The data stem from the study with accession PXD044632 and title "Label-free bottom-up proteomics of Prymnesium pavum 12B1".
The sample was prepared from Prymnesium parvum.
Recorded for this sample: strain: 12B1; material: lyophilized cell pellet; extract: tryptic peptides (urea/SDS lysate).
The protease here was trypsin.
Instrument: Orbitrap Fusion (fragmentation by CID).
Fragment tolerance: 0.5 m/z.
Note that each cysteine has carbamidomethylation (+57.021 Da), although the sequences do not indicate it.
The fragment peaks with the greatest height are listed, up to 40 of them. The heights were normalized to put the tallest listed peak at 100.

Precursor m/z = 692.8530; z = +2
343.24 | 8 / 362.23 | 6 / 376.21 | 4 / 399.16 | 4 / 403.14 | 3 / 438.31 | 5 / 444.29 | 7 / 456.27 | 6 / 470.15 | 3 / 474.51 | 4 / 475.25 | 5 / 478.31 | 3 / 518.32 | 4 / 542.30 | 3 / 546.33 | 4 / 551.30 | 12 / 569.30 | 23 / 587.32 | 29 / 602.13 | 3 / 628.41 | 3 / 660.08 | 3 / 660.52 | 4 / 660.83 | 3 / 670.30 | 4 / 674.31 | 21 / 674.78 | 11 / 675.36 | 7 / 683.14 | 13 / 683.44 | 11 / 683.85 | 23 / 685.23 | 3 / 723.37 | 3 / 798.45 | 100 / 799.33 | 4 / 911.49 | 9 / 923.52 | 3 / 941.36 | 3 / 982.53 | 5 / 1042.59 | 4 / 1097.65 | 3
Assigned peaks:
y3 343.24
b4 403.14
y4 444.29
b6-H2O 569.30
b6 587.32
precursor-H2O²⁺ 683.85
y8 798.45
y8 isotope 799.33
y9 911.49
b10-H2O 923.52
b10 941.36
y10 982.53
b11 1042.59
y11 1097.65
Ranking: {"STVDALPADATPAR": "90%"}
PTMs: none
Monoisotopic mass: 1383.6994 Da
Precursor mass error: -5.7 ppm
Backbone bonds with an ion: 6 of 13
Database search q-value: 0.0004
Species: Prymnesium parvum